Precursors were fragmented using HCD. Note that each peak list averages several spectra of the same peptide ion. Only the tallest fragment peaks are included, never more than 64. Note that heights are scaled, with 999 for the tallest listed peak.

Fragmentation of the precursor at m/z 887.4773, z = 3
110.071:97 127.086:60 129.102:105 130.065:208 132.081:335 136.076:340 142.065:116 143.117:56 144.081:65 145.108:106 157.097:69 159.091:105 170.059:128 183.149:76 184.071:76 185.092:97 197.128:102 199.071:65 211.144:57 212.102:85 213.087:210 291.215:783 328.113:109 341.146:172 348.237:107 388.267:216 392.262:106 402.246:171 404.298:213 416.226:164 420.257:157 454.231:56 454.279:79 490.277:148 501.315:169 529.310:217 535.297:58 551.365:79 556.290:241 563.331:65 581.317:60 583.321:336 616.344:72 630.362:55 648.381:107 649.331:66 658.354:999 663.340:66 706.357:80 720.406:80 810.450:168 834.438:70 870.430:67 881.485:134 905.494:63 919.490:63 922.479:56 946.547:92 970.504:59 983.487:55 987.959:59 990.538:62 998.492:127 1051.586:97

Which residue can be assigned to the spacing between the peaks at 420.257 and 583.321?
Taking the difference yields 163.064, in agreement with tyrosine (Y), residue mass 163.063.

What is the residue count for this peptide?
Length: 21 residues.

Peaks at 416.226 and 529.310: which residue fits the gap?
Subtraction gives 113.084, which matches the residue mass of leucine or isoleucine (L/I) (113.084).

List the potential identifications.
(itraq4)-AAELEPDQLLAWQGLANLYEK(itraq4) - almost certain, 99%

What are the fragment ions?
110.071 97 n/a
127.086 60 n/a
129.102 105 n/a
130.065 208 n/a
132.081 335 n/a
136.076 340 Imm-Y
142.065 116 n/a
143.117 56 n/a
144.081 65 n/a
145.108 106 intact tag
157.097 69 n/a
159.091 105 Imm-W
170.059 128 n/a
183.149 76 n/a
184.071 76 n/a
185.092 97 int(PD-CO)
197.128 102 n/a
199.071 65 n/a
211.144 57 n/a
212.102 85 n/a
213.087 210 int(PD)
291.215 783 y1
328.113 109 n/a
341.146 172 int(PDQ)
348.237 107 n/a
388.267 216 n/a
392.262 106 n/a
402.246 171 y2-H2O
404.298 213 n/a
416.226 164 b3
420.257 157 y2
454.231 56 int(PDQL)
454.279 79 n/a
490.277 148 n/a
501.315 169 a4
529.310 217 b4
535.297 58 n/a
551.365 79 n/a
556.290 241 n/a
563.331 65 n/a
581.317 60 y9-H2O 2+
583.321 336 y3
616.344 72 n/a
630.362 55 a5
648.381 107 n/a
649.331 66 n/a
658.354 999 b5
663.340 66 n/a
706.357 80 n/a
720.406 80 n/a
810.450 168 y5
834.438 70 n/a
870.430 67 b7
881.485 134 y6
905.494 63 n/a
919.490 63 n/a
922.479 56 n/a
946.547 92 n/a
970.504 59 a8
983.487 55 n/a
987.959 59 n/a
990.538 62 n/a
998.492 127 b8
1051.586 97 y8